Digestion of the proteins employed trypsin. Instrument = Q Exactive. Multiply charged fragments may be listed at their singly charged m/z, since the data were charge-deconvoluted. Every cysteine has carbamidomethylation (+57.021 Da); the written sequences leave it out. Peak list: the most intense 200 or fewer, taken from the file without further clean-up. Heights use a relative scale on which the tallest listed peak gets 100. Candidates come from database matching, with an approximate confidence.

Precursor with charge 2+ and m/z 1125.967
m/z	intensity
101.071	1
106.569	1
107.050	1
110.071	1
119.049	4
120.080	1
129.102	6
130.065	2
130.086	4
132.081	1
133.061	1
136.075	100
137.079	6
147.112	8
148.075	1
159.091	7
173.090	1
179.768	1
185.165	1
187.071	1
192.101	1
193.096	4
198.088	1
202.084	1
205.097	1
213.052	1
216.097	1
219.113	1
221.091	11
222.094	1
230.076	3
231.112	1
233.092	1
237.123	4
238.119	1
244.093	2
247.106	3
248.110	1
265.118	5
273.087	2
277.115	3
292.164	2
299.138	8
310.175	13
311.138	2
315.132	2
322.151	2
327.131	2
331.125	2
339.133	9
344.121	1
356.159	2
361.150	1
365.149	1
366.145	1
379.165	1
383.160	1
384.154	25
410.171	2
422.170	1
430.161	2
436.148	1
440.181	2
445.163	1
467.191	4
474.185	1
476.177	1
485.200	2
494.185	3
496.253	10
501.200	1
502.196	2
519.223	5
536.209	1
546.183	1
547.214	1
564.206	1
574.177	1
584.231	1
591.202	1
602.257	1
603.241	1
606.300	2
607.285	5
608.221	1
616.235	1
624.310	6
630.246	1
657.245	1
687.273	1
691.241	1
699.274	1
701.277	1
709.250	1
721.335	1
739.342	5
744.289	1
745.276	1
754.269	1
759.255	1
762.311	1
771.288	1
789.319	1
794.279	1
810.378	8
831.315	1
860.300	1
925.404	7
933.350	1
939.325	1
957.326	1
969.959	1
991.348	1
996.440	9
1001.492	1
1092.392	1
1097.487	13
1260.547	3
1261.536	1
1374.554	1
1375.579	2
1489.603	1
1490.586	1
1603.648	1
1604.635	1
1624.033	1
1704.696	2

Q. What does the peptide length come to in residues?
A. A total of 18 residues.

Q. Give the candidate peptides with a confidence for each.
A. YGYYTNDNYTADADQWYK [99%]

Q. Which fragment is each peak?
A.
ion	m/z
Imm-Q	101.07
y_1-H2O+	129.10
y_1-NH3+	130.09
Imm-Y	136.08
Imm-Y M+1	137.08
y_1+	147.11
Imm-W	159.09
int(TA)	173.09
int(AD)	187.07
a_2+	193.10
int(TN-H2O)	198.09
int(TN)	216.10
b_2+	221.09
b_2+ M+1	222.09
int(ND)	230.08
int(YT-CO)	237.12
int(DQ)	244.09
int(YT-H2O)	247.11
int(YT-H2O) M+1	248.11
int(YT)	265.12
y_2-H2O+	292.16
int(YY-CO)	299.14
y_2+	310.18
int(YY)	327.13
int(TND)	331.13
int(NDN)	344.12
a_3+	356.16
b_3-H2O+	366.15
b_3+	384.15
int(TNDN)	445.16
int(GYYT)	485.20
int(YTND)	494.19
y_3+	496.25
a_4+	519.22
b_4+	547.21
y_4-H2O+	606.30
y_4-NH3+	607.29
y_4+	624.31
b_5-H2O+	630.25
y_5-H2O+	721.34
y_5+	739.34
b_6-H2O+	744.29
b_6-NH3+	745.28
b_6+	762.31
y_6+	810.38
b_7-NH3+	860.30
y_7+	925.40
y_8+	996.44
y_9+	1097.49
y_10+	1260.55
y_12+	1489.60
y_13+	1603.65
y_14+	1704.70

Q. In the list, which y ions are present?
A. y1, y2, y3, y4, y5, y6, y7, y8, y9, y10, y12, y13 and y14.

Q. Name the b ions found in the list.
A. b2, b3, b4 and b6.

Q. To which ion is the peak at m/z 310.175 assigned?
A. m/z 310.175 corresponds to y_2+, i.e. the last 2 residues (YK), charge 1+.